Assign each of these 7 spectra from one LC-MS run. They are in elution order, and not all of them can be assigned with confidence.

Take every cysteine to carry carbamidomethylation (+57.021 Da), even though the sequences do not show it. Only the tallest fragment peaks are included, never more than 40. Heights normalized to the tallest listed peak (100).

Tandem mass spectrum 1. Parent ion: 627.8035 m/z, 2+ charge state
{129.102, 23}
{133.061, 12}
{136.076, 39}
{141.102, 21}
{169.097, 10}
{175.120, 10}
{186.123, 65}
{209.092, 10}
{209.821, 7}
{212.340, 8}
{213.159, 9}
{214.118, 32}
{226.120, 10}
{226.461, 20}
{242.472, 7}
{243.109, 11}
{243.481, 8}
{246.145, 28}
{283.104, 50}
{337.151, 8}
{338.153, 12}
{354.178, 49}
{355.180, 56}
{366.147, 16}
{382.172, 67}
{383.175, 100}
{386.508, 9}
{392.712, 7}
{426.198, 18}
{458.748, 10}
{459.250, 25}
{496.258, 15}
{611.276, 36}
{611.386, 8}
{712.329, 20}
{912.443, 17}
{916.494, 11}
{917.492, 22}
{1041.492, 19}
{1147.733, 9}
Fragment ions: y2 (243.109) | y6 (611.276) | y7 (712.329) | y9 (912.443) | y10 (1041.492) | b2 (214.118) | b4-18 (426.198) | a2 (186.123)
Proposed peptide: NVETVTPEAAHS
Conf.: 0.85
Intensity explained: 24%; Observed mass: 1253.592 Da

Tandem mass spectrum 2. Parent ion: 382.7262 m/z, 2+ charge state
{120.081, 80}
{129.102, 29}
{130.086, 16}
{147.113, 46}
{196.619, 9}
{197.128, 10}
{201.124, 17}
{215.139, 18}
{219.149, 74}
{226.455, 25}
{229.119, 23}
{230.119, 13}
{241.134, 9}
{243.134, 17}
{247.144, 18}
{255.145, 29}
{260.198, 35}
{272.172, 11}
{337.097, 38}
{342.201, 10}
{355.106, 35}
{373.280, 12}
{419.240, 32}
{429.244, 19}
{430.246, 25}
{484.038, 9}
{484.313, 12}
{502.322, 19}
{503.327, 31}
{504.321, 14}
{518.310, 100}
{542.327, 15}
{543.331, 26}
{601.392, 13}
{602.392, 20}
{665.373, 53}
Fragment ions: no ion series assigned
Proposed peptide: no peptide assigned
Observed mass: 763.438 Da

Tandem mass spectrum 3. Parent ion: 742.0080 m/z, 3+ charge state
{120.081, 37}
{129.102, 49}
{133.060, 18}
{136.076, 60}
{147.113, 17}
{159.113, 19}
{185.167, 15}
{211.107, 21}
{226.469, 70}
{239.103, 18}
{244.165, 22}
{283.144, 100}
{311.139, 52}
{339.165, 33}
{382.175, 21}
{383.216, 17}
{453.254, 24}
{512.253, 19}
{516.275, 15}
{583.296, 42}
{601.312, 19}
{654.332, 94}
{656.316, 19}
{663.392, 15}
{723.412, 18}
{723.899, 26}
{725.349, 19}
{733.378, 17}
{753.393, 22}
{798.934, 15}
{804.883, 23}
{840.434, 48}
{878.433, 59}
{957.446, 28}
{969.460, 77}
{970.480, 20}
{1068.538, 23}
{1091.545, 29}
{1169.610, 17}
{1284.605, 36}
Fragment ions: y3 (383.216) | y4 (512.253) | y5 (583.296) | y6 (654.332) | y7 (753.393) | y8 (840.434) | y9 (969.460) | y10 (1068.538) | y11 (1169.610) | y12 (1284.605) | y18^2+ (957.446) | b2 (311.139) | b3 (382.175) | y15-17^2+ (804.883) | a2 (283.144) | imm F (120.081) | imm Y (136.076)
Proposed peptide: FYAGCQNVDTVESVAAEHAR
Conf.: 0.99
Intensity explained: 55%; Observed mass: 2223.002 Da

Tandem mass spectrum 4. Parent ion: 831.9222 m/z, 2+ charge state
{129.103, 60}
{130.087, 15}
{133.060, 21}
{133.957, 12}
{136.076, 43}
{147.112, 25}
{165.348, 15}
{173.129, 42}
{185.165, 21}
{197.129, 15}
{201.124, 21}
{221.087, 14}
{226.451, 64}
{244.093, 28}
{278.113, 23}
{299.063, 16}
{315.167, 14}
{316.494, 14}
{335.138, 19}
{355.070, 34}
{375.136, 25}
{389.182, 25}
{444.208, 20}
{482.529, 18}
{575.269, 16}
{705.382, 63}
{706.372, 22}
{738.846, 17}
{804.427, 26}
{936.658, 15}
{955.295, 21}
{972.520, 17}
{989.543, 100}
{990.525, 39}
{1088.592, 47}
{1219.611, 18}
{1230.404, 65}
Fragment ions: y1 (147.112) | y7 (705.382) | y10 (989.543) | y11 (1088.592) | y12 (1219.611) | b2 (201.124) | b3 (315.167) | b4 (444.208) | y1-18 (129.103) | y1-17 (130.087) | a2 (173.129) | NEM internal (375.136)
Proposed peptide: TVNEMVGQVGALDTTK
Conf.: 0.90
Intensity explained: 42%; Observed mass: 1661.830 Da

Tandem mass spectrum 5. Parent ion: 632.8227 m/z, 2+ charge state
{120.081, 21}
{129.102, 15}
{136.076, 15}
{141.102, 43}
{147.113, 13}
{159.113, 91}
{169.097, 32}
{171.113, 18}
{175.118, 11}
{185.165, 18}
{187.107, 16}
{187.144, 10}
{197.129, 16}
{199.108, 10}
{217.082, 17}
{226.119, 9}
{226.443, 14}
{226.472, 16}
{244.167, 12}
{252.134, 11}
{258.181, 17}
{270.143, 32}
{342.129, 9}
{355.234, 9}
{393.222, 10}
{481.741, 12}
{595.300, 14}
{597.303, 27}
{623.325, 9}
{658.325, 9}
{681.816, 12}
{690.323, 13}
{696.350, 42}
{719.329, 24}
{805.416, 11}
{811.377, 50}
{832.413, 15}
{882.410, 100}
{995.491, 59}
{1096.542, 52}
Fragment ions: y1 (175.118) | y3 (393.222) | y5 (595.300) | y6 (696.350) | y7 (811.377) | y8 (882.410) | y9 (995.491) | y10 (1096.542) | y11^2+ (597.303) | b2 (169.097) | b3 (270.143) | b3-18 (252.134) | a2 (141.102) | PT-28 internal (171.113) | PT internal (199.108) | DT internal (217.082) | imm F (120.081)
Proposed peptide: APTLADTAMFAR
Conf.: 0.99
Intensity explained: 59%; Observed mass: 1263.631 Da

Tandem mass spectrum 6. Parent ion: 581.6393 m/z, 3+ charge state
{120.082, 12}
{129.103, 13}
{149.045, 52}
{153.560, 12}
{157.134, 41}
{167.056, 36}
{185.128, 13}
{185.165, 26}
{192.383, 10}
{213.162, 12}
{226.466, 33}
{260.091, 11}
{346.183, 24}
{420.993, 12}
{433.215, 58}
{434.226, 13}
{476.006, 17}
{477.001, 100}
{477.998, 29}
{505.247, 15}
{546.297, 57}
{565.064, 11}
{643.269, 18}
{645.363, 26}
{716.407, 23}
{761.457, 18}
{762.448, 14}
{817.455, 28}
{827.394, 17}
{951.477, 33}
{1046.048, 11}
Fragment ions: y3 (346.183) | y4 (433.215) | y5 (546.297) | y6 (645.363) | y7 (716.407) | y8 (817.455) | b2 (185.128) | b6 (643.269) | b8 (827.394) | a2 (157.134)
Proposed peptide: AINDNDLAVTAVLSGNR
Conf.: 0.99
Intensity explained: 38%; Observed mass: 1741.896 Da

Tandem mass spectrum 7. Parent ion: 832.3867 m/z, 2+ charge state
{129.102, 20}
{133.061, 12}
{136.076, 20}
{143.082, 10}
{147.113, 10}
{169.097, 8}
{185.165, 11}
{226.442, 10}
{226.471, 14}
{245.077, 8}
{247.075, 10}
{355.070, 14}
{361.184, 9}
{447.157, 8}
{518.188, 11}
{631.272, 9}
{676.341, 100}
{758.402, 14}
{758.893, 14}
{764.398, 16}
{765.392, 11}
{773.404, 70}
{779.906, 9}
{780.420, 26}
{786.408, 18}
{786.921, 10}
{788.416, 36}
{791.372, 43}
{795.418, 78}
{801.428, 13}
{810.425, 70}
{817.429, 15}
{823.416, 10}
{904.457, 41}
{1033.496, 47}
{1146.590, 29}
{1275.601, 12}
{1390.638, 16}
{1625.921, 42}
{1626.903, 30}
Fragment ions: y3 (361.184) | y6 (676.341) | y7 (791.372) | y8 (904.457) | y9 (1033.496) | y10 (1146.590) | y11 (1275.601) | y12 (1390.638) | b2 (143.082) | b5 (518.188) | b6 (631.272) | AMDE internal (447.157)
Proposed peptide: AAMDELEIDPAFGER
Conf.: 0.99
Intensity explained: 35%; Observed mass: 1662.759 Da

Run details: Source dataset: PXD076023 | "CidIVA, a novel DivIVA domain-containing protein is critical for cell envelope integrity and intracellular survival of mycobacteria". The study examines the function of DivIVA-domain proteins of Mycobacterium smegmatis, here the interaction partners of Msm5083 in lipid biogenesis. Anti-FLAG immunoprecipitates from a strain expressing 3XFLAG-tagged Msm5083 and from a control strain carrying the empty 3XFLAG vector, both grown 12 h, were compared in four biological replicates each. Experimental condition: organism: Mycobacterium smegmatis; material: cell lysate immunoprecipitate; treatment: anti-FLAG pull-down; time: 12 h growth. The enzyme used for digestion was trypsin. Mass spectrometer orbitrap, fragmentation HCD.